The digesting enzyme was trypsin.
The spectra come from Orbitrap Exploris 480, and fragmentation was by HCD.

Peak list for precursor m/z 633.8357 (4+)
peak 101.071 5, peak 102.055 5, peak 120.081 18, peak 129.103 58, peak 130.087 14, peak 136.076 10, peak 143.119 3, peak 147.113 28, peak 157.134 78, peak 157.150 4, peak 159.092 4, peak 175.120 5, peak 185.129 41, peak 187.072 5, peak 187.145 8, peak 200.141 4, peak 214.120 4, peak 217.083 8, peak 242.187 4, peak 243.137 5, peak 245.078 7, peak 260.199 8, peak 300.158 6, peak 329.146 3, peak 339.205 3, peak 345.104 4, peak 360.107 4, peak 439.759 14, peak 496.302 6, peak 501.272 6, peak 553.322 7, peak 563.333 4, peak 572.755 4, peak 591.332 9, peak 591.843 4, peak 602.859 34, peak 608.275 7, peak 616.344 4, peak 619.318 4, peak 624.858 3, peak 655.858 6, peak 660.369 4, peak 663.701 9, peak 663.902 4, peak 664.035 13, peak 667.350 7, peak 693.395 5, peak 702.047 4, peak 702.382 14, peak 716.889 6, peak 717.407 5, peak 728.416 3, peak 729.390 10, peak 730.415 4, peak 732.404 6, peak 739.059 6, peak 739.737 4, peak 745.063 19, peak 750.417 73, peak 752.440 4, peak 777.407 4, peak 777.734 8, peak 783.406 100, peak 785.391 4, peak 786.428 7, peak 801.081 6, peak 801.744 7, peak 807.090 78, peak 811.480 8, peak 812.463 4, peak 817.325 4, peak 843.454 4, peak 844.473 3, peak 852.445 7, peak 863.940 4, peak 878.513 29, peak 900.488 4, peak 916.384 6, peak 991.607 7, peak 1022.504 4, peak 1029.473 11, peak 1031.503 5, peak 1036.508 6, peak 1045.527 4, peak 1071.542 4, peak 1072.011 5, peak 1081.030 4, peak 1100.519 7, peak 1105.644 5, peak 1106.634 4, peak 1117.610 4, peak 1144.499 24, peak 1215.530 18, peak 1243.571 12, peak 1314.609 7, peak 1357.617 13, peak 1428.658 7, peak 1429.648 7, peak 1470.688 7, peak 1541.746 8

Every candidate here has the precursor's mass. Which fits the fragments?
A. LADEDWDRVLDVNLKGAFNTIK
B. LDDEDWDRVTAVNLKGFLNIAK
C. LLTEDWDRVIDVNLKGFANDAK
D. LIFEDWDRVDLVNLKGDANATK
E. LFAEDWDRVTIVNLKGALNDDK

LADEDWDRVLDVNLKGAFNTIK (A).

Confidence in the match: 0.99
Marked peaks: immonium E at 102.055; immonium F at 120.081; y1-H2O at 129.103; y1-NH3 at 130.087; y1 at 147.113; a2 at 157.134; immonium W at 159.092; b2 at 185.129; int AD at 187.072; int VN at 214.120; int DE-CO at 217.083; y2-H2O at 242.187; int DE at 245.078; y2 at 260.199; b3 at 300.158; int DVN at 329.146; int DED at 360.107; y8²⁺ at 439.759; y9²⁺ at 496.302; y10²⁺ at 553.322; y15³⁺ at 563.333; y11²⁺ at 602.859; y12²⁺ at 660.369; y17³⁺ at 663.701; y17³⁺ isotope at 664.035; y6 at 693.395; y18³⁺ at 702.047; y7-H2O at 732.404; y19³⁺ at 745.063; y7 at 750.417; y20³⁺ at 783.406; y21³⁺ at 807.090; y8 at 878.513; y9 at 991.607; b9 at 1100.519; y10 at 1105.644; b13 at 1541.746